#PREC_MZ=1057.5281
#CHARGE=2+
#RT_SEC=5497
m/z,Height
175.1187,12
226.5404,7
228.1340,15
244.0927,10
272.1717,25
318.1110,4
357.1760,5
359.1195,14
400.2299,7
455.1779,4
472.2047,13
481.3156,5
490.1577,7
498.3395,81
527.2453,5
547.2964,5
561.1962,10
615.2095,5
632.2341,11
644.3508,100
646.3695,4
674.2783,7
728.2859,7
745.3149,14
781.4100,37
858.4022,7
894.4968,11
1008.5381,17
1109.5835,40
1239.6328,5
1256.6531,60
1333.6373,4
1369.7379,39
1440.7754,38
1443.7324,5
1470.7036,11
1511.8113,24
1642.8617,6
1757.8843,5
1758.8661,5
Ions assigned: y_1 (175.12); y_2 (272.17); y_3 (400.23); y_4 (547.30); y_5 (644.35); y_6 (781.41); y_7 (894.50); y_8 (1008.54); y_9 (1109.58); y_10 (1256.65); y_11 (1369.74); y_12 (1440.78); y_13 (1511.81); y_14 (1642.86); y_15 (1757.88); b_2 (228.13); b_3 (357.18); b_4 (472.20); b_6 (674.28); b_7 (745.31); b_8 (858.40); b_12 (1333.64); b_13 (1470.70); y_10-NH3 (1239.63); b_4-NH3 (455.18); b_7-NH3 (728.29); internal-NE (244.09); internal-DMA (318.11); internal-NED (359.12); internal-NEDM (490.16)
Candidate: INEDMAALFTNLHPFQPR
Certainty: very strong
Mods: none
Theoretical neutral mass: 2113.0415 Da
Matched intensity: 80%
Bond coverage: 16 of 17
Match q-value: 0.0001
Protein: Probable glycine dehydrogenase (decarboxylating) subunit 2 (gcvPB, H9UCE6)
Organism: Fervidobacterium pennivorans

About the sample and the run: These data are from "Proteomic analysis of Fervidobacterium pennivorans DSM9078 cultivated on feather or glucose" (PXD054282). Sample source (organism): Fervidobacterium pennivorans DSM 9078. The sample: strain: DSM 9078; genome: CP003260. The digest was prepared with trypsin. The mass spectrometer used for acquisition was Orbitrap Exploris 480.